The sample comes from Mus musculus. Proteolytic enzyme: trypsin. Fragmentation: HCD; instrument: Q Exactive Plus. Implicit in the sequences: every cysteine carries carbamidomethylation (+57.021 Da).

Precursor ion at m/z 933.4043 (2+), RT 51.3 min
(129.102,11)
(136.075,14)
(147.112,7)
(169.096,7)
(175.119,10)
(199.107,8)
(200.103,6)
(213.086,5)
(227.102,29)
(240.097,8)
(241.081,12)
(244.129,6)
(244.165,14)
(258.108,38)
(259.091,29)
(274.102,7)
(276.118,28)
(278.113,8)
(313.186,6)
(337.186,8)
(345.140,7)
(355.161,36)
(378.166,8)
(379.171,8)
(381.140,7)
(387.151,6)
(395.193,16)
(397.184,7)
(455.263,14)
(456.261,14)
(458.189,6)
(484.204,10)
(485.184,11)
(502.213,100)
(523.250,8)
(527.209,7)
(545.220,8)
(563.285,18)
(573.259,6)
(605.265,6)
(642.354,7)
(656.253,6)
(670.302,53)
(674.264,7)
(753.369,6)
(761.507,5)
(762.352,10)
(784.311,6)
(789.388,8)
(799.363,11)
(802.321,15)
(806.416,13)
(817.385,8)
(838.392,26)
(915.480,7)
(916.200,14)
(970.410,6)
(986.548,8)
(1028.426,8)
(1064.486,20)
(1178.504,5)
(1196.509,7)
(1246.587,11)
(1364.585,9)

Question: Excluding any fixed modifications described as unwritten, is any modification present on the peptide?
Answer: No, none to report.

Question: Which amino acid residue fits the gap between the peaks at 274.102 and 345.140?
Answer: The distance between the peaks is 71.038, which fits the residue mass of alanine (A), 71.037.

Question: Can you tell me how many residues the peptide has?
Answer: Residue count: 18.

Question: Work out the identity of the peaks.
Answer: y2 +QE (276.12) | y4 +PE (502.21) | y6 +PA (670.30) | y8 +PA (838.39) | y10 +PE (1064.49) | b3 +SEG (274.10) | b4 +A (345.14) | b6 +AE (545.22) | b7 +E (674.26) | b8 +Q (802.32) | b12 (1196.51) | b14 +PA (1364.59) | y2-H2O (258.11) | y2-NH3 (259.09) | y3-H2O (387.15) | y4-H2O (484.20) | y4-NH3 (485.18) | b6-H2O (527.21) | b7-H2O (656.25) | b8-H2O (784.31) | b12-H2O (1178.50) | internal-PA (169.10) | internal-PE-CO (199.11) | internal-GAA (200.10) | internal-PE (227.10) | internal-PAPA (337.19) | internal-EQP (355.16) | internal-PEPA (395.19) | internal-AEEQ (458.19) | internal-PAPEQ (523.25) | internal-PEPAPA (563.29)

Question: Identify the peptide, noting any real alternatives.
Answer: SEGAAEEQPEPAPAPEQE
Reliability: 0.99

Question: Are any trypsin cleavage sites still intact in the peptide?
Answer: No.

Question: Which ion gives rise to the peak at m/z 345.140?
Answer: The annotation at m/z 345.140 is b4, which stands for the first 4 residues (SEGA), charge 1+.

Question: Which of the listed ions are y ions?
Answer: y2, y4, y6, y8 and y10.

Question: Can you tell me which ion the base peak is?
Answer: That's y4 at m/z 502.213, in other words the last 4 residues (PEQE), charge 1+.